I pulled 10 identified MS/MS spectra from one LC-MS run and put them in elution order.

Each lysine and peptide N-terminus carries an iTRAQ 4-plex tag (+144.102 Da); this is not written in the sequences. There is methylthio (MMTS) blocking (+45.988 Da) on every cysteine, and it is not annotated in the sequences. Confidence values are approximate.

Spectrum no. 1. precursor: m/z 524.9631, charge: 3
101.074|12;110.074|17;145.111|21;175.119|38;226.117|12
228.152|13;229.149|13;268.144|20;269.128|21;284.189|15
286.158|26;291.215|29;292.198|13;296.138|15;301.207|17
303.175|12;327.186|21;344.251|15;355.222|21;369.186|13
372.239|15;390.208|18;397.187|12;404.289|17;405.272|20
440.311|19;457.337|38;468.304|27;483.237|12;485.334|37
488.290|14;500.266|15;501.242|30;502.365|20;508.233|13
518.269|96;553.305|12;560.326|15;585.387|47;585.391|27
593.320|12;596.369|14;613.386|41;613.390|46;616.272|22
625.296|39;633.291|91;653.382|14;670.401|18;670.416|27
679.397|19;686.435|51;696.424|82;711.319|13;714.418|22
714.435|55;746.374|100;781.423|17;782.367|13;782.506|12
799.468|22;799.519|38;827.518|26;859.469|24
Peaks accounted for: 175.119 y1; 301.207 b1; 303.175 y2; 344.251 a2; 355.222 b2-NH3; 390.208 y3; 457.337 a3; 468.304 b3-NH3; 485.334 b3; 500.266 y4-H2O; 501.242 y4-NH3; 518.269 y4; 585.391 a4; 596.369 b4-NH3; 613.390 b4; 616.272 y5-NH3; 633.291 y5; 686.435 a5; 696.424 b5-H2O; 714.435 b5; 746.374 y6; 799.519 a6; 827.518 b6; 859.469 y7
Best match: RALQTLIDQSQR
Conf.: 0.99
Mods: only the fixed ones | Explained intensity: 56% | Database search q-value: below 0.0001 | From protein: Argininosuccinate synthase (argG, A0A2W1KJF1) | Measured neutral mass: 1571.867 Da | Residues the ladder does not order: A2-L3

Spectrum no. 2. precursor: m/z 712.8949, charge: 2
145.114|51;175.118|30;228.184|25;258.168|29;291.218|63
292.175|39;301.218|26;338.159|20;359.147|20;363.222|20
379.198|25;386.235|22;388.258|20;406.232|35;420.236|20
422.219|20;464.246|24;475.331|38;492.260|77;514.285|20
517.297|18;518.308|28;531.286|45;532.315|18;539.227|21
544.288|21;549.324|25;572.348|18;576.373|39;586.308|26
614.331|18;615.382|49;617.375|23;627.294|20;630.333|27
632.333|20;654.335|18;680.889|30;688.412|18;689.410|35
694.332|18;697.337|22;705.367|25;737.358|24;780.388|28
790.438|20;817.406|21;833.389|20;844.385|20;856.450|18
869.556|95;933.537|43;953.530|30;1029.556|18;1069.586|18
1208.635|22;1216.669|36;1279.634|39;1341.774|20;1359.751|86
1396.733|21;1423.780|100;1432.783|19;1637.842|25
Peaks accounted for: 291.218 y1; 292.175 b1; 475.331 y3; 492.260 b3; 576.373 y4; 869.556 y7-CH4SO; 933.537 y7
Best match: FAEPM(ox)ITLAK
Conf.: 0.99
Mods: oxidation on M5 | Explained intensity: 20% | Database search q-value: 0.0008 | From protein: Large ribosomal subunit protein bL17 (rplQ, B5EMA0) | Measured neutral mass: 1423.775 Da | Residues the ladder does not order: A2-E3, P4-I6, L8-A9

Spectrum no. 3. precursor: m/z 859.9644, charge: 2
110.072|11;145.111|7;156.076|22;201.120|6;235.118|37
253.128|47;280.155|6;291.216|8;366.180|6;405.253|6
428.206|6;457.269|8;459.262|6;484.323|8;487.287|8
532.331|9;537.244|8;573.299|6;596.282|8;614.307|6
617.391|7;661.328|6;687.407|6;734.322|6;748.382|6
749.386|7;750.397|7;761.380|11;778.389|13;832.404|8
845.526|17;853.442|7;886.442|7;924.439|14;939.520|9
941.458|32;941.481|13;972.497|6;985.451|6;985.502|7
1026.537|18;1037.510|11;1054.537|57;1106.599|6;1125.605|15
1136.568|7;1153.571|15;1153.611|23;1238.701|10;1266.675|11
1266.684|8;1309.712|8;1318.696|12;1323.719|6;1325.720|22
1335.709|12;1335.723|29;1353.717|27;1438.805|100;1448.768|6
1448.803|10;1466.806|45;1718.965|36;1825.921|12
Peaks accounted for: 110.072 imm H; 156.076 y1; 235.118 y2-H2O; 253.128 y2; 614.307 b5-NH3; 750.397 a6; 778.389 b6; 924.439 b7-NH3; 941.458 b7; 1026.537 a8; 1037.510 b8-NH3; 1054.537 b8; 1125.605 a9; 1136.568 b9-NH3; 1153.611 b9; 1238.701 a10; 1266.684 b10; 1325.720 a11; 1335.723 b11-H2O; 1353.717 b11; 1438.805 a12; 1448.803 b12-H2O; 1466.806 b12
Best match: RGEGSFYLVLSLPH
Conf.: 0.99
Mods: only the fixed ones | Explained intensity: 61% | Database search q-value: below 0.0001 | Measured neutral mass: 1717.914 Da | Residues the ladder does not order: R1-F6

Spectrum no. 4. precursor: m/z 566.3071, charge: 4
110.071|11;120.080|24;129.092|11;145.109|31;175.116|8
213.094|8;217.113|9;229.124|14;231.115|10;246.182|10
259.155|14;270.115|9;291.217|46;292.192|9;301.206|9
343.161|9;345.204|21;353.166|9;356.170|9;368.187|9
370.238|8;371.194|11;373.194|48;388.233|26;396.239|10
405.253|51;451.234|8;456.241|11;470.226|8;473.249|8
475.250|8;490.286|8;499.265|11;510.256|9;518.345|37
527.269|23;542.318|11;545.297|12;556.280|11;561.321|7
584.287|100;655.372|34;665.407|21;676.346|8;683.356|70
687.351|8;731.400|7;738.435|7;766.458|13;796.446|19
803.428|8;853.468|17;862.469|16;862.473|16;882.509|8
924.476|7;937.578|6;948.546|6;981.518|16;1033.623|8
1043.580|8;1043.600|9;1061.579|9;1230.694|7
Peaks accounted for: 120.080 imm F; 145.109 intact tag; 259.155 b1; 291.217 y1; 345.204 a2; 356.170 b2-NH3; 373.194 b2; 388.233 y2-NH3; 405.253 y2; 518.345 y3; 527.269 b4; 584.287 b5; 665.407 y4; 683.356 b6; 766.458 y5; 796.446 b7; 853.468 b8; 981.518 b10
Best match: NNPGGVLGAGVETADTFLNK
Conf.: 0.99
Mods: only the fixed ones | Explained intensity: 57% | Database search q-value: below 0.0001 | Measured neutral mass: 2261.199 Da | Residues the ladder does not order: P3-G4, A9-G10, V11-D15

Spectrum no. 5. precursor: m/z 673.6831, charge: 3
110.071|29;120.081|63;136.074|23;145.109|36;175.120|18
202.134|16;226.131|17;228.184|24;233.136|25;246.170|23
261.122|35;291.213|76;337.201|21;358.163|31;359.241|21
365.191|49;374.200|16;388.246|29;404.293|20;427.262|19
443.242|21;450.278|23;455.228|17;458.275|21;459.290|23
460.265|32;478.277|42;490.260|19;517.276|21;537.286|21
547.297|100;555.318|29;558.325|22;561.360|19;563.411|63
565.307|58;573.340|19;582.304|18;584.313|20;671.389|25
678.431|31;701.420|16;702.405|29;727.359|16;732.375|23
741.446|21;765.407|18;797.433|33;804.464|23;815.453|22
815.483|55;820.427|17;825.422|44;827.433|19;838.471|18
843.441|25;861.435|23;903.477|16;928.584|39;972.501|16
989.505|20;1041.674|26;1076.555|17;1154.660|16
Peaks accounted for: 145.109 intact tag; 175.120 y1; 359.241 b2; 490.260 y4; 702.405 b5; 732.375 y6; 861.435 y7; 989.505 y8
Best match: TITLEAASVQELEDSLR
Conf.: 0.90
Mods: only the fixed ones | Explained intensity: 11% | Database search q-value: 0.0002 | From protein: Type I polyketide synthase (DN052_11300, A0A2W1KGV0) | Measured neutral mass: 2018.027 Da | Residues the ladder does not order: T1-I2, T3-E5, A6-V9, L12-E13, D14-L16

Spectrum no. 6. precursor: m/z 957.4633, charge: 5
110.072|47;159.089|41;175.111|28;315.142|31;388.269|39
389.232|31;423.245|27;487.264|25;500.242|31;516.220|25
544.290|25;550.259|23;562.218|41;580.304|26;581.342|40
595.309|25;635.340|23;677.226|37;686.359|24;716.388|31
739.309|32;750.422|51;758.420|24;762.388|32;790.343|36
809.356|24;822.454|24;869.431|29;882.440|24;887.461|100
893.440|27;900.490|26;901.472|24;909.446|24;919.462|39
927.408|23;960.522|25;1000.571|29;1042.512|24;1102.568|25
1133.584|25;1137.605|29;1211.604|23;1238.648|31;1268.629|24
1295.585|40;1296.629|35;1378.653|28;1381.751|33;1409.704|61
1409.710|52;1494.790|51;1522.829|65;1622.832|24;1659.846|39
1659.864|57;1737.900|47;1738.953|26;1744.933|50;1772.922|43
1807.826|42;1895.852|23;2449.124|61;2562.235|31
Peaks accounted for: 110.072 imm H; 159.089 imm W; 580.304 y4; 750.422 y6; 869.431 y15^2+; 887.461 y7; 1000.571 y8; 1102.568 y19-H2O^2+; 1133.584 b9; 1137.605 y9; 1238.648 y10; 1268.629 a10; 1296.629 b10; 1378.653 y36^3+; 1409.710 b11; 1494.790 a12; 1522.829 b12; 1659.864 b13; 1744.933 a14; 1772.922 b14; 2449.124 b20; 2562.235 b21
Best match: EGYRPSIEGYIIHLPDAYDDLVWQAPSGEETHIHGIELYR
Conf.: 0.90
Mods: only the fixed ones | Explained intensity: 42% | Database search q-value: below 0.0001 | Measured neutral mass: 4782.280 Da | Residues the ladder does not order: E1-R4, P5-G9, P15-D20, V22-A25, P26-E30, G35-I36, E37-R40

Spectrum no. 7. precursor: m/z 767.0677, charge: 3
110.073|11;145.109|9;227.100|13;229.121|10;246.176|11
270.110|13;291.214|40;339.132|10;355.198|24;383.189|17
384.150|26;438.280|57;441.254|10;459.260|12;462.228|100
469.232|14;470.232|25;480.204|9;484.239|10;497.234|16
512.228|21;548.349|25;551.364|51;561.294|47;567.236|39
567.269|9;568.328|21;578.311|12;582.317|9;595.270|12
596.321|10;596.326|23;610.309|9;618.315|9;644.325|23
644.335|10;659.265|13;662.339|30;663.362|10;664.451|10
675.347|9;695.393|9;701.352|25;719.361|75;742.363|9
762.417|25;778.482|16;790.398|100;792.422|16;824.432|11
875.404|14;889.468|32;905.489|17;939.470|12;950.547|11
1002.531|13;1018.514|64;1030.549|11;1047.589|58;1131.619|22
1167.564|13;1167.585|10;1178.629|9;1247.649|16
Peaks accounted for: 110.073 imm H; 145.109 intact tag; 441.254 b3-H2O; 459.260 b3; 470.232 b7^2+; 548.349 y4; 568.328 a4; 578.311 b4-H2O; 596.326 b4; 695.393 b5; 792.422 y6; 824.432 b6; 905.489 y7; 939.470 b7; 1002.531 y8-NH3; 1167.585 b9; 1247.649 y10
Best match: LNSHVEDIDLNLEDFLLR
Conf.: 0.90
Mods: only the fixed ones | Explained intensity: 18% | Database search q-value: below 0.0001 | From protein: Methionine--tRNA ligase (metG, B5ENA8) | Measured neutral mass: 2298.181 Da | Residues the ladder does not order: L1-S3, L10-N11, E13-D14, F15-R18

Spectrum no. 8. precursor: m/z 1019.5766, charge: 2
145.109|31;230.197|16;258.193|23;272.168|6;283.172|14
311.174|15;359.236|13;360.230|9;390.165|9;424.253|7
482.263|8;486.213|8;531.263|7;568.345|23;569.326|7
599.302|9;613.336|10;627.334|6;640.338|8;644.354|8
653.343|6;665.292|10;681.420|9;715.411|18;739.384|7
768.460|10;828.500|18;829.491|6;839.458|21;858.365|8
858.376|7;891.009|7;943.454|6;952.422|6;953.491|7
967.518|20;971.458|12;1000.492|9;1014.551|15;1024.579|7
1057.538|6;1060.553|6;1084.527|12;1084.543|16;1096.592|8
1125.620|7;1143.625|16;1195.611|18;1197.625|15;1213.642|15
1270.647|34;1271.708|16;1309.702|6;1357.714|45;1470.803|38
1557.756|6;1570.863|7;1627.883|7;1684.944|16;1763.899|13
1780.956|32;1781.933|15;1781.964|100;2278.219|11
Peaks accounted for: 145.109 intact tag; 230.197 a1; 258.193 b1; 359.236 y3; 424.253 PGGVL internal; 568.345 b5; 627.334 y6-NH3; 715.411 y7; 768.460 b7; 828.500 y8; 1014.551 y9; 1024.579 b10; 1125.620 y10-NH3; 1213.642 y11; 1357.714 y13; 1470.803 y14; 1763.899 y18-NH3; 1780.956 y18
Best match: LPGGVLSGAQWLALGDIAR
Conf.: 0.90
Mods: only the fixed ones | Explained intensity: 37% | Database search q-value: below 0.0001 | From protein: Sulfite reductase [NADPH] hemoprotein beta-component (cysI, B5EQW2) | Measured neutral mass: 2037.139 Da | Residues the ladder does not order: P2-V5, A9-Q10, A13-D16, I17-R19

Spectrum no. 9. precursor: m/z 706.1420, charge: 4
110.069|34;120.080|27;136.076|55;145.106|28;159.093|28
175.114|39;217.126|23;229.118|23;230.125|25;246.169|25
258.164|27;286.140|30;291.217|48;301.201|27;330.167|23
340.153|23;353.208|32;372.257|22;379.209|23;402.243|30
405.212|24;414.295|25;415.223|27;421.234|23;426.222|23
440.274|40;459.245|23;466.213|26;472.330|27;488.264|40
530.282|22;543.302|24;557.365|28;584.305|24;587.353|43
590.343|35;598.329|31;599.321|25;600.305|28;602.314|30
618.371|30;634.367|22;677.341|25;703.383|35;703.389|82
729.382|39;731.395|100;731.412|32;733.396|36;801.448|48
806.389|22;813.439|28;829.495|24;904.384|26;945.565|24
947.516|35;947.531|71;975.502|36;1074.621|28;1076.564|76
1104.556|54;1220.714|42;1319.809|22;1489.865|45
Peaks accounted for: 120.080 imm F; 286.140 IDG internal; 414.295 b2; 472.330 y4; 488.264 b7^2+; 587.353 y5; 634.367 FKVD internal; 731.395 b5; 801.448 y7; 947.531 a7; 975.502 b7; 1076.564 a8; 1104.556 b8; 1220.714 y9; 1489.865 y12
Best match: IREGMPFEIDGLVFKVDDLLAR
Conf.: 0.90
Mods: only the fixed ones | Explained intensity: 32% | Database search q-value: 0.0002 | From protein: DNA ligase (ligA, B5EP61) | Measured neutral mass: 2820.539 Da | Residues the ladder does not order: I1-R2, E3-M5, P6-F7, I9-D10, G11-V13, F14-K15, V16-D17, L19-R22

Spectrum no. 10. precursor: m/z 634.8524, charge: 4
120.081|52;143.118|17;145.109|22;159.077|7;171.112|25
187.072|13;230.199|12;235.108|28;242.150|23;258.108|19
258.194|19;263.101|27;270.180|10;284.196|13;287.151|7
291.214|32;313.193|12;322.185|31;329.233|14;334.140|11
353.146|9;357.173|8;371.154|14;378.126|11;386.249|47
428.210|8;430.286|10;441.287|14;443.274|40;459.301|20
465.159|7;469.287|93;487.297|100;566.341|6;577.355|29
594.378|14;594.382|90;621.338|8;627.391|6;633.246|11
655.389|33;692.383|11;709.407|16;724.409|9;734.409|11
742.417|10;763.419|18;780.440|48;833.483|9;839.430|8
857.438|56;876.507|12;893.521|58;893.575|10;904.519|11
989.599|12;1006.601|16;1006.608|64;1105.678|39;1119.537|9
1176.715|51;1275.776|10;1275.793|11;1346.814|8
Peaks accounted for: 120.081 imm F; 143.118 AV-CO internal; 145.109 intact tag; 159.077 GT internal; 171.112 AV internal; 187.072 DA internal; 230.199 a1; 235.108 DF-CO internal; 242.150 AAV internal; 258.108 DAA internal; 258.194 b1; 263.101 DF internal; 270.180 VAV internal; 284.196 AVL internal; 291.214 y1; 329.233 b2; 334.140 FDA internal; 357.173 TPAS internal; 371.154 PASD internal; 378.126 DFD internal; 386.249 b3; 430.286 y2-NH3; 459.301 a4; 465.159 SDFD internal; 469.287 b4-H2O; 487.297 b4; 566.341 b5-H2O; 577.355 y3-NH3; 594.382 y3; 627.391 a6; 633.246 PASDFD internal; 655.389 b6; 692.383 y4-NH3; 709.407 y4; 724.409 b7-H2O; 742.417 b7; 763.419 y5-NH3; 780.440 y5; 839.430 b8-H2O; 857.438 b8; 876.507 y6-NH3; 893.521 y6; 989.599 y7-NH3; 1006.608 y7; 1105.678 y8; 1119.537 b10; 1176.715 y9; 1275.793 y10; 1346.814 y11
Best match: LAGTPASDFDAAVAVLIADFRK
Conf.: 0.99
Mods: only the fixed ones | Explained intensity: 86% | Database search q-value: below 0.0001 | From protein: Transketolase (tkt-2, B7JBD0) | Measured neutral mass: 2535.380 Da | Residues the ladder does not order: P5-A6, F9-D10, F20-R21

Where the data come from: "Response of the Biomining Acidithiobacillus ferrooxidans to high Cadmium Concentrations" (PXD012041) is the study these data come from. Species: Acidithiobacillus ferrooxidans ATCC 53993. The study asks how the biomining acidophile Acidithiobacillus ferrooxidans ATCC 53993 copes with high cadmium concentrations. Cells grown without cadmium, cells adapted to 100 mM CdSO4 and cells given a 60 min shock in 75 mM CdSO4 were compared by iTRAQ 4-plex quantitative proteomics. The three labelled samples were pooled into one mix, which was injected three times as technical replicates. Sample details: strain: ATCC 53993; material: cells; itraq mix: control (114), adapted to 100 mM CdSO4 (115), 60 min shock in 75 mM CdSO4 (116). Digestion of the proteins employed trypsin. Spectra were acquired on TripleTOF 5600.